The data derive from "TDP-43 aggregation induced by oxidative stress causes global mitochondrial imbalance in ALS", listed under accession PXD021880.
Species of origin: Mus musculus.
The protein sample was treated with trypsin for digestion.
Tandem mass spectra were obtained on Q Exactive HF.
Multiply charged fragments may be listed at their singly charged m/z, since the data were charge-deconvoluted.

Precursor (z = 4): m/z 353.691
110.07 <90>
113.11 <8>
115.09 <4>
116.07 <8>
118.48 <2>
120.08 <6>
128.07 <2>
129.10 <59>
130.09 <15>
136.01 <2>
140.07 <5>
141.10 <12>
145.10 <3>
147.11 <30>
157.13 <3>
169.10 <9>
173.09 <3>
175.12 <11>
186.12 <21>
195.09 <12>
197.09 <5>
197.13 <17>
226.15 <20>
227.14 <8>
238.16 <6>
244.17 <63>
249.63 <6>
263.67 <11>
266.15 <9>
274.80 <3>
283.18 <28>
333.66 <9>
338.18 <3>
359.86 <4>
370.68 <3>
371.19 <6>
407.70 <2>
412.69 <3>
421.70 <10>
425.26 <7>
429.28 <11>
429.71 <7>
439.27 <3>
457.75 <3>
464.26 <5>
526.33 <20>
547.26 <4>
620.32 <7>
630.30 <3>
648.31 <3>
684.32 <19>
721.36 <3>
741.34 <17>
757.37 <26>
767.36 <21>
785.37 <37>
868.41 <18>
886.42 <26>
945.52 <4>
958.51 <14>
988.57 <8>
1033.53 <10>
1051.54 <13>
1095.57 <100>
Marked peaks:
mz,ion
147.11,y1 +K
244.17,y2 +P
429.28,y3 +K[Carbamidomethyl]
526.33,y4 +P
263.67,y4^2
195.09,b2 +HG
249.63,b4^2 +FR
684.32,b6 +EG
785.37,b7 +T
886.42,b8 +T
129.10,y1-H2O
130.09,y1-NH3
226.15,y2-H2O
227.14,y2-NH3
333.66,b6-H2O^2
767.36,b7-H2O
868.41,b8-H2O
757.37,a7
283.18,int. PK[Carbamidomethyl]
110.07,imm(H)
120.08,imm(F)
Leading candidate: HGFREGTTPK[Carbamidomethyl]PK
Chance of being right: 75%